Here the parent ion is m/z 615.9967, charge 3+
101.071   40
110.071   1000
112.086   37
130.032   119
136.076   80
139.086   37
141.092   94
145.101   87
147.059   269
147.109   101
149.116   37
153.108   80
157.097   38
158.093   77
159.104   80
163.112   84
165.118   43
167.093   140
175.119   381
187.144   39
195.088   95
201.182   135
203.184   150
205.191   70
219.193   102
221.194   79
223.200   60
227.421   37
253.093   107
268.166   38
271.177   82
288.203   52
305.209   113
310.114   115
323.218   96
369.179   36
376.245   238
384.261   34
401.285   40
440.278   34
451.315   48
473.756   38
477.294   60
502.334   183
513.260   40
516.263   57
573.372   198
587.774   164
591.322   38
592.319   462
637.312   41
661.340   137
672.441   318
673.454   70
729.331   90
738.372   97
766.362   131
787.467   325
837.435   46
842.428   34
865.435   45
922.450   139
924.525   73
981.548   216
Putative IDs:
1) [+304.2054]-ATDC[+71.0371]VGHDVATLLR 75%
Peaks accounted for:
101.071   40 (unassigned)
110.071   1000 (imm H)
112.086   37 (imm R-NH3)
130.032   119 (unassigned)
136.076   80 (unassigned)
139.086   37 (unassigned)
141.092   94 (unassigned)
145.101   87 (unassigned)
147.059   269 (unassigned)
147.109   101 (unassigned)
149.116   37 (unassigned)
153.108   80 (unassigned)
157.097   38 (VG internal)
158.093   77 (y1-NH3)
159.104   80 (unassigned)
163.112   84 (unassigned)
165.118   43 (unassigned)
167.093   140 (GH-CO internal)
175.119   381 (y1)
187.144   39 (unassigned)
195.088   95 (GH internal)
201.182   135 (unassigned)
203.184   150 (unassigned)
205.191   70 (unassigned)
219.193   102 (unassigned)
221.194   79 (unassigned)
223.200   60 (unassigned)
227.421   37 (unassigned)
253.093   107 (HD internal)
268.166   38 (unassigned)
271.177   82 (y2-NH3)
288.203   52 (y2)
305.209   113 (unassigned)
310.114   115 (GHD internal)
323.218   96 (unassigned)
369.179   36 (unassigned)
376.245   238 (b1)
384.261   34 (y3-NH3)
401.285   40 (y3)
440.278   34 (unassigned)
451.315   48 (unassigned)
473.756   38 (unassigned)
477.294   60 (b2)
502.334   183 (y4)
513.260   40 (unassigned)
516.263   57 (unassigned)
573.372   198 (y5)
587.774   164 (b8(2+))
591.322   38 (unassigned)
592.319   462 (b3)
637.312   41 (b9(2+))
661.340   137 (unassigned)
672.441   318 (y6)
673.454   70 (unassigned)
729.331   90 (unassigned)
738.372   97 (a4)
766.362   131 (b4)
787.467   325 (y7)
837.435   46 (unassigned)
842.428   34 (unassigned)
865.435   45 (b5)
922.450   139 (b6)
924.525   73 (y8)
981.548   216 (y9)

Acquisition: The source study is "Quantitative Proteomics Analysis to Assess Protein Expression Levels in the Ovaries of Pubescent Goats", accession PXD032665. Derived from Capra hircus. Experimental condition: strain: Anhui white goat; material: ovary; itraq mix: prepubertal and pubertal ovaries. enzyme=trypsin. What were the spectra measured on? Q Exactive HF.